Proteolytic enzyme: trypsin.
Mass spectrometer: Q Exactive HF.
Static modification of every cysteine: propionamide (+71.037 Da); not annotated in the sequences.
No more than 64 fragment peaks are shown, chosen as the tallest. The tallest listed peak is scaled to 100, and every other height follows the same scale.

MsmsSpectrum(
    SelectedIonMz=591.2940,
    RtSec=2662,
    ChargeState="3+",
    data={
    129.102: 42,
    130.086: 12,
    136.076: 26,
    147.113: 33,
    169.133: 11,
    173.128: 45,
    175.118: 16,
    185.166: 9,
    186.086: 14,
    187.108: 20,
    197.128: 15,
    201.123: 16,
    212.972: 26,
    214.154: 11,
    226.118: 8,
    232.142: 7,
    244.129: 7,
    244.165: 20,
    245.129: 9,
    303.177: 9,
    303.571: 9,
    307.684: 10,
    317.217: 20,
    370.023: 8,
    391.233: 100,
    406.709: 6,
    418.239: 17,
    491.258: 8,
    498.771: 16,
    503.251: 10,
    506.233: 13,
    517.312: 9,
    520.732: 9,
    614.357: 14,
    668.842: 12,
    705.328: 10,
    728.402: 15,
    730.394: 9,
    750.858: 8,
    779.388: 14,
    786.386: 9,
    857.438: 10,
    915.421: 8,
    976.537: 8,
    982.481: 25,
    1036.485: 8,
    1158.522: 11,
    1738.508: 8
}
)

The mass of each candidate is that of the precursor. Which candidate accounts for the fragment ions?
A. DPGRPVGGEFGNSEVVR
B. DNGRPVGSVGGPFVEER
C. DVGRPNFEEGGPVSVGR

DVGRPNFEEGGPVSVGR, labeled C. Matched b and y ions stand at 1 for A, 1 for B and 12 for C.

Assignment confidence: 0.99
Labelled peaks:
187.108,a2
418.239,y4
175.118,y1
728.402,y8
779.388,y15++
614.357,y6
1158.522,b11
857.438,y9
307.684,y6++
786.386,b7
517.312,y5
915.421,b8
244.129,a3
232.142,y2